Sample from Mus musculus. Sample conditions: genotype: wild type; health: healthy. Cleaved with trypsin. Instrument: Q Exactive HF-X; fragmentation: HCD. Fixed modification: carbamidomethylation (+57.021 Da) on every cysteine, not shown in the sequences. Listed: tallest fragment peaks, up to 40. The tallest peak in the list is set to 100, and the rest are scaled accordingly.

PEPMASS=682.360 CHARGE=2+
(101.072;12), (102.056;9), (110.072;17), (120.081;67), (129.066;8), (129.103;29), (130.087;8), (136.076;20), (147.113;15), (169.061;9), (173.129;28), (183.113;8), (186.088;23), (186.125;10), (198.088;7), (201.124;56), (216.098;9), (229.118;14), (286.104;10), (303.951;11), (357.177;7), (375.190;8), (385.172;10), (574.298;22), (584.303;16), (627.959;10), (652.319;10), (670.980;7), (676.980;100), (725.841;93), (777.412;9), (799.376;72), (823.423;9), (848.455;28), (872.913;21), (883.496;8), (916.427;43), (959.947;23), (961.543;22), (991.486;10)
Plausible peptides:
1. TN(deam)SVIAMDLAISK | medium
Ions assigned:
- y1, 147.113
- y7, 777.412
- y8, 848.455
- y9, 961.543
- y1-H2O, 129.103
- y1-NH3, 130.087
- b3-H2O, 286.104
- b4-H2O, 385.172